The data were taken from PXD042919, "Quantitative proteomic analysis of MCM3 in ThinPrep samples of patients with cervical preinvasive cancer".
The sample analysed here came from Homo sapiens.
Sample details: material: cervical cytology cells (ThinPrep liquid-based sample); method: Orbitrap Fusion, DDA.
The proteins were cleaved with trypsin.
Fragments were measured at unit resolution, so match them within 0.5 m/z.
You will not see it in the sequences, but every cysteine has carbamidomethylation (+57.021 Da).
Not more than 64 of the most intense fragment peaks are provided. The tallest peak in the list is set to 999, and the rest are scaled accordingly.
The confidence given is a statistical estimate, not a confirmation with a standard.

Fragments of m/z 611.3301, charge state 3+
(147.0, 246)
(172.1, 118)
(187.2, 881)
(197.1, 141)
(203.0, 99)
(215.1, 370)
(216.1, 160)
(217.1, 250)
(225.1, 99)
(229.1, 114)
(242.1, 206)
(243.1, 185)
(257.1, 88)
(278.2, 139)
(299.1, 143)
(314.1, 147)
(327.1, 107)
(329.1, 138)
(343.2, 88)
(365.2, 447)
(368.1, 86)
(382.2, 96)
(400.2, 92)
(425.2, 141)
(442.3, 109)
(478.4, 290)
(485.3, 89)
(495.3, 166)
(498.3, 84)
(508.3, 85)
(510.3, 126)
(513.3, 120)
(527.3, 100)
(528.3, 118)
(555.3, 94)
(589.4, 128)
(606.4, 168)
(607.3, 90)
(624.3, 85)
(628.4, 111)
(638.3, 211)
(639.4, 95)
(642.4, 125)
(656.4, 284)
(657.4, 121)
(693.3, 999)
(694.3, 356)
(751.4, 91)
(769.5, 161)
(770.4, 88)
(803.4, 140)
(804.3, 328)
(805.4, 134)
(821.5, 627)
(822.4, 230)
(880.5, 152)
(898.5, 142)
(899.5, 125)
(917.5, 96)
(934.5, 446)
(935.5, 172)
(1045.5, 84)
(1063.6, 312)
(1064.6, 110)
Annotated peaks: 693.3 [y6]; 187.2 [a2]; 821.5 [y7]; 365.2 [y3]; 934.5 [y8]; 215.1 [b2]; 694.3 [y6 isotope]; 1063.6 [y9]; 478.4 [y4]; 656.4 [b6]; 147.0 [y1]; 822.4 [y7 isotope]; 638.3 [b6-H2O]; 935.5 [y8 isotope]; 606.4 [y5]; 769.5 [b7]; 880.5 [b8-H2O]; 898.5 [b8]; 197.1 [b2-H2O]; 803.4 [y7-H2O]; 657.4 [b6 isotope]; 628.4 [a6]; 1064.6 [y9 isotope]; 527.3 [b5]; 917.5 [y8-NH3]; 751.4 [b7-H2O]; 770.4 [b7 isotope]; 343.2 [b3]
Sequence: TLQALEIELQSQLAM(ox)K
Probability: 0.99
Elemental formula: C79H138N20O27S; Monoisotopic mass: 1830.9761 Da; Bonds covered: 12 of 15; Observed mass: 1830.968 Da; Residues the ladder does not order: T1-L2, A4-L5, A14-M15